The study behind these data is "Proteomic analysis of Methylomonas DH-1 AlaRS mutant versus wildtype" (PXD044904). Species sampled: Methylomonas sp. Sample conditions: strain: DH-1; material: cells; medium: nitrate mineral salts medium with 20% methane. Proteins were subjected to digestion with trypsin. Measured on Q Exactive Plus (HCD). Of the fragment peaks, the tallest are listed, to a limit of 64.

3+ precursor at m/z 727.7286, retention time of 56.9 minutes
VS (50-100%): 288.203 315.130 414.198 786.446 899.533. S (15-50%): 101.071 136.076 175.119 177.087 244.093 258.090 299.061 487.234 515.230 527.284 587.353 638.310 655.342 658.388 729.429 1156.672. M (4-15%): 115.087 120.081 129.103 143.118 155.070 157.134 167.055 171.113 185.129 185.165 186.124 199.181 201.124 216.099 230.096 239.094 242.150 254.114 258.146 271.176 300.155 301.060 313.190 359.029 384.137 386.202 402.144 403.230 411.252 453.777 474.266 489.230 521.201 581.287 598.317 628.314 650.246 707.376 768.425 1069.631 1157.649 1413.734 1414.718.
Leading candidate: (cam)-ADAVLAGLPC(cam)SGIIGAALADLR
Confidence: 75%
Measured neutral mass: 2180.164 Da
Annotation: 175.119 [y1 +R], 288.203 [y2 +L], 403.230 [y3 +D], 474.266 [y4 +A], 587.353 [y5 +L], 658.388 [y6 +A], 729.429 [y7 +A], 786.446 [y8 +G], 899.533 [y9 +I], 1069.631 [y11 +GI], 1156.672 [y12 +S], 707.376 [y14^2+ +PC(cam)], 244.093 [b2 +(cam)-AD], 315.130 [b3 +A], 414.198 [b4 +V], 527.284 [b5 +L], 598.317 [b6 +A], 655.342 [b7 +G], 768.425 [b8 +L], 271.176 [y2-17], 386.202 [y3-17], 101.071 [a1], 216.099 [a2], 143.118 [int(AV-28)], 157.134 [int(LA-28)], 171.113 [int(AV)], 185.129 [int(LA)], 230.096 [int(PC(cam)-28)], 242.150 [int(LAG)], 258.090 [int(PC(cam))], 258.146 [int(SGI)], 300.155 [int(LAD)], 313.190 [int(IGAA)], 402.144 [int(PC(cam)SG)], 515.230 [int(PC(cam)SGI)], 628.314 [int(PC(cam)SGII)]